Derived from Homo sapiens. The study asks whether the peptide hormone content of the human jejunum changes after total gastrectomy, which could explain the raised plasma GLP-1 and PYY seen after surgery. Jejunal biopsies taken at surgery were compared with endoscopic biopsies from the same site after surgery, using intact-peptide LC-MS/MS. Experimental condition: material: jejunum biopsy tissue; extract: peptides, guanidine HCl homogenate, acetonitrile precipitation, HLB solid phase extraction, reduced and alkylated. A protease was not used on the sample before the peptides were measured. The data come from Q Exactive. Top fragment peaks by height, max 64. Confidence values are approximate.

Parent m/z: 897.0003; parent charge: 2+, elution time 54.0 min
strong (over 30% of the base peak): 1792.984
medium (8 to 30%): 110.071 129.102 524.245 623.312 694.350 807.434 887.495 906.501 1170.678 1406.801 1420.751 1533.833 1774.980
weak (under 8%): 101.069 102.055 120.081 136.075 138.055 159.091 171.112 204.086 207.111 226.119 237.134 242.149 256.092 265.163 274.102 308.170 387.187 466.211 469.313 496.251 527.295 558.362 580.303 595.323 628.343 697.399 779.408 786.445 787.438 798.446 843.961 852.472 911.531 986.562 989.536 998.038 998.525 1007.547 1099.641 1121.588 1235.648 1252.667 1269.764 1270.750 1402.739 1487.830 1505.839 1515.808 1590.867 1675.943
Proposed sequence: [+42.0106]-SSGIHVALVTGGNKGIGLA
Est. probability: 99%
Modifications: acetylation on the N-terminus
Calculated monoisotopic mass: 1791.9843 Da
Error: +1.0 ppm
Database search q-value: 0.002
Measured neutral mass: 1791.986 Da
Order not fixed by the main ion series: S1-G3, K14-G15
Peak labels: [(102.055, "a1"), (110.071, "imm H"), (171.112, "int. GI"), (237.134, "int. HV"), (242.149, "y3-H2O"), (256.092, "b3-H2O"), (274.102, "b3"), (308.170, "int. GIH"), (387.187, "b4"), (496.251, "a5"), (524.245, "b5"), (558.362, "y6"), (623.312, "b6"), (694.350, "b7"), (786.445, "y9"), (807.434, "b8"), (843.961, "b18-NH3++"), (852.472, "b18++"), (887.495, "y10"), (906.501, "b9"), (986.562, "y11"), (989.536, "b10-H2O"), (1007.547, "b10"), (1099.641, "y12"), (1121.588, "b12"), (1170.678, "y13"), (1235.648, "b13"), (1269.764, "y14"), (1402.739, "b15-H2O"), (1406.801, "y15"), (1420.751, "b15"), (1505.839, "a16"), (1515.808, "b16-H2O"), (1533.833, "b16"), (1590.867, "b17"), (1792.984, "precursor")]